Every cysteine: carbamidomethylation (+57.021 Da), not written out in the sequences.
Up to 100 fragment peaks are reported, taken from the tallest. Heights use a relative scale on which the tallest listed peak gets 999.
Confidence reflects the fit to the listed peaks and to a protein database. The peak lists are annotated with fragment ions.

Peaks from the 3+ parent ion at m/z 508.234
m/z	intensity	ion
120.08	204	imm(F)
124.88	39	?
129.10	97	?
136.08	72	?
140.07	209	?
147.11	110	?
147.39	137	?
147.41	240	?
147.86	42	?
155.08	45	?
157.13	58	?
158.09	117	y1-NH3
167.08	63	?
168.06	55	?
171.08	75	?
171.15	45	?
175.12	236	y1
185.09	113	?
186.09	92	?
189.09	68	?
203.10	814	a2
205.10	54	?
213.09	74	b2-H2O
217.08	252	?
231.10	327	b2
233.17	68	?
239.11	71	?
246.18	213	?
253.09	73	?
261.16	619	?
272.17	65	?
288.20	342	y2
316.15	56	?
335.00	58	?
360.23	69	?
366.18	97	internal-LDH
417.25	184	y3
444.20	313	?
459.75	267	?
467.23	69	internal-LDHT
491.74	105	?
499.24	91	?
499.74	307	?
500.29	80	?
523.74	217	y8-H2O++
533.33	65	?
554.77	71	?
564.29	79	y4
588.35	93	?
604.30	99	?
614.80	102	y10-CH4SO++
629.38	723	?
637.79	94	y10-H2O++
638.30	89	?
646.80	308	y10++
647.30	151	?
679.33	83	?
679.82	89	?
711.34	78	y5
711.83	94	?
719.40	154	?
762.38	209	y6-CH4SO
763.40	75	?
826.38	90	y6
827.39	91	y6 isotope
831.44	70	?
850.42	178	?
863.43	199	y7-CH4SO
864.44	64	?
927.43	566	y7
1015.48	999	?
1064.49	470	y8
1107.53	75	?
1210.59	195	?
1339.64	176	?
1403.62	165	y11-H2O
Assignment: TELDHTDFM[+15.9949]EIR (near certain)
Modified residues: oxidation on M9 | Intensity explained: 39% | Bond coverage: 9 of 11 | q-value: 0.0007 | Precursor neutral mass: 1521.680 Da | Stretches of unproven order: T1-E2, L3-D4

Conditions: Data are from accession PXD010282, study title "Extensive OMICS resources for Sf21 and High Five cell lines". Species listed for the study: Spodoptera frugiperda and Trichoplusia ni. Conditions of this sample: strain: High Five; material: cells; extract: tryptic peptides, high pH reversed-phase prefractionated; method: MaxQuant Andromeda peak list, HCD FTMS. Digestion of the proteins employed trypsin. The peak lists were processed by MaxQuant, which moves fragments of known charge to their 1+ m/z.